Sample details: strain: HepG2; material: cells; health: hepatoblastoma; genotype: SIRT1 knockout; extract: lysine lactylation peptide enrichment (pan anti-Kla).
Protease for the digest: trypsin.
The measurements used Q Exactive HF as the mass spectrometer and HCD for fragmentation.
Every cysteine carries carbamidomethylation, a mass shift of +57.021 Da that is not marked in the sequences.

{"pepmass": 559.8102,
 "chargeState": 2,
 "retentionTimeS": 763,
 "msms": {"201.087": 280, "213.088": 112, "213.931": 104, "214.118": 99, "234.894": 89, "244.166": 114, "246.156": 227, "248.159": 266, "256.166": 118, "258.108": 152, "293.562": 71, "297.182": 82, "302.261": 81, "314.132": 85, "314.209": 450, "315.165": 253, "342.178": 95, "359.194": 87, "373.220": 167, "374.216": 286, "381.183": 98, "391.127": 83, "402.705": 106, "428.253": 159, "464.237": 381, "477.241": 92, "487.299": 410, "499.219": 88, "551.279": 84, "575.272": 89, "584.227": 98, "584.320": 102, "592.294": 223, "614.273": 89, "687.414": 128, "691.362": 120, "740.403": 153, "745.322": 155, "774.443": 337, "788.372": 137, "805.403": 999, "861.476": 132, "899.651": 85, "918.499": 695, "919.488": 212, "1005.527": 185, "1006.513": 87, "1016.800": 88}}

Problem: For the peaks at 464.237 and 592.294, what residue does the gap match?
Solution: Between the peaks lies a gap of 128.057, matching glutamine (Q), for which the residue mass is 128.059.

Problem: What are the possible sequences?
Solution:
* LK(+72.02)NVQSETK (0.90)

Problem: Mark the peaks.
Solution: 248.159 is y2 +TK; 464.237 is y4 +SE; 592.294 is y5 +Q; 691.362 is y6 +V; 805.403 is y7 +N; 1005.527 is y8 +K(+72.02); 314.209 is b2 +LK(+72.02); 428.253 is b3 +N; 359.194 is y3-H2O; 575.272 is y5-NH3; 788.372 is y7-NH3; 297.182 is b2-NH3; 315.165 is int(VQS); 342.178 is int(NVQ)